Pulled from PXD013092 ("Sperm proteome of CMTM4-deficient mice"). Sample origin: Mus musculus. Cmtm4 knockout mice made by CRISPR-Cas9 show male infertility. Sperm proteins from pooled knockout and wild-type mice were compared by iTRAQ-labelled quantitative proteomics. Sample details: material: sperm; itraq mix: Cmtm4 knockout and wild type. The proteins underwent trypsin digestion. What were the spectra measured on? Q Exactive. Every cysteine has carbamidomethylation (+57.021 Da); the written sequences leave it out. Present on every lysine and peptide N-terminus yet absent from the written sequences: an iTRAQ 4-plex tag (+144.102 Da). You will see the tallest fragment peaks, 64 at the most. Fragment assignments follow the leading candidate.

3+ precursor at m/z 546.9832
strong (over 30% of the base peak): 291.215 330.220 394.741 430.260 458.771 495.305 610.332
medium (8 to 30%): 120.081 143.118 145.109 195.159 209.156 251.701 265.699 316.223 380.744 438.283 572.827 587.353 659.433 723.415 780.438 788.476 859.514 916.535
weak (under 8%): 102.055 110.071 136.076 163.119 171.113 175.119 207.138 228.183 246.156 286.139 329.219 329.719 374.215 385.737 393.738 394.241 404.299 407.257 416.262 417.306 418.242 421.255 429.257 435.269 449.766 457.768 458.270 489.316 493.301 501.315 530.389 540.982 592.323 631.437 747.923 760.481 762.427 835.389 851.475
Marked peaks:
- 291.215: y1 +K
- 438.283: y2 +F
- 495.305: y3 +G
- 610.332: y4 +D
- 723.415: y5 +L
- 780.438: y6 +G
- 851.475: y7 +A
- 417.306: b1 +K
- 209.156: b1^2
- 530.389: b2 +L
- 265.699: b2^2
- 659.433: b3 +E
- 330.220: b3^2
- 788.476: b4 +E
- 394.741: b4^2
- 859.514: b5 +A
- 430.260: b5^2
- 916.535: b6 +G
- 458.771: b6^2
- 572.827: b8^2 +LD
- 421.255: y2-17
- 592.323: y4-18
- 762.427: y6-18
- 385.737: b4-18^2
- 449.766: b6-18^2
- 631.437: a3
- 760.481: a4
- 540.982: p-18^3
- 143.118: int(GL-28)
- 171.113: int(GL)
- 286.139: int(GLD)
- 102.055: E immonium
- 120.081: F immonium
- 145.109: cleaved tag
ID: KLEEAGLDGFK, 0.99
Molecular formula: C66[13C]9H123N16[15N]3O21
Calculated mass: 1637.9354 Da
Precursor error: -4.6 ppm
Explained intensity: 78%
Bonds covered: 10 of 10
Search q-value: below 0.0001
Neutral mass: 1637.928 Da